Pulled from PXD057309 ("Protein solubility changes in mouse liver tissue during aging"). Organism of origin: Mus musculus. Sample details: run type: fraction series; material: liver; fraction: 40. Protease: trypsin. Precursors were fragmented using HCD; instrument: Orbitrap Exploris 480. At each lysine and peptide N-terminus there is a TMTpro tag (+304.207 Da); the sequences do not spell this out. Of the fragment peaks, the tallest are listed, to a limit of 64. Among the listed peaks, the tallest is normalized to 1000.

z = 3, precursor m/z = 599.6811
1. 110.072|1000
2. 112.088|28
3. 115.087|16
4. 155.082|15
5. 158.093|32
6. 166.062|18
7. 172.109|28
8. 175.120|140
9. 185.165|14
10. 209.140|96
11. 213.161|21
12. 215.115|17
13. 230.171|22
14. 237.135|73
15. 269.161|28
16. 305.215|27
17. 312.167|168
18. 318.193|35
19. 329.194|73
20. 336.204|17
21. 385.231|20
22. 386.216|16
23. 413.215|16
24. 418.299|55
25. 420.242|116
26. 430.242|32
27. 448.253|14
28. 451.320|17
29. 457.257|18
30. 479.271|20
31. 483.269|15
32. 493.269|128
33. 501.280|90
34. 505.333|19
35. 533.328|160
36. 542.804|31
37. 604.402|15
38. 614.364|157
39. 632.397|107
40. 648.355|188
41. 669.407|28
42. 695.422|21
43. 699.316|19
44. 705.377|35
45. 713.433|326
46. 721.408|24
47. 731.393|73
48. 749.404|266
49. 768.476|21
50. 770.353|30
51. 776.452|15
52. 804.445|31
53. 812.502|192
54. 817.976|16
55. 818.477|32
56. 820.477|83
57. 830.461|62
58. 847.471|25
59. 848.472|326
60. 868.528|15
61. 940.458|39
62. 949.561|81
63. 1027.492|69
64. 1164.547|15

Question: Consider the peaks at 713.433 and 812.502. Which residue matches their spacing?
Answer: The two peaks differ by 99.069; this matches valine (V), residue mass 99.068.

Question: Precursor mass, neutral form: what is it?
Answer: 1796.021 Da, i.e. (m/z − 1.00728) × 3.

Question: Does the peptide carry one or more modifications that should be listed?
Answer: None to report.

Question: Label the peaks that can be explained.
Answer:
175.120 → y1
329.194 → y3
430.242 → y4
501.280 → y5
614.364 → y6
713.433 → y7
812.502 → y8
949.561 → y9
418.299 → b1
533.328 → b2
648.355 → b3
749.404 → b4
848.472 → b5
493.269 → b6(2+)
542.804 → b7(2+)
158.093 → y1-17
215.115 → y2-17
312.167 → y3-17
413.215 → y4-17
483.269 → y5-18
695.422 → y7-18
731.393 → b4-18
830.461 → b5-18
505.333 → a2
721.408 → a4
820.477 → a5
155.082 → int PG
185.165 → int VI-28
209.140 → int VH-28
213.161 → int VI
237.135 → int VH
336.204 → int VHV
110.072 → Imm-H
112.088 → Imm-R-17
305.215 → tag ion

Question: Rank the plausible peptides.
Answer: LDDTVHVVIATPGR
How sure: secure, 99%

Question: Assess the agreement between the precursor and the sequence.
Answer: The m/z calculates to 599.6778, so the error is +5.4 ppm.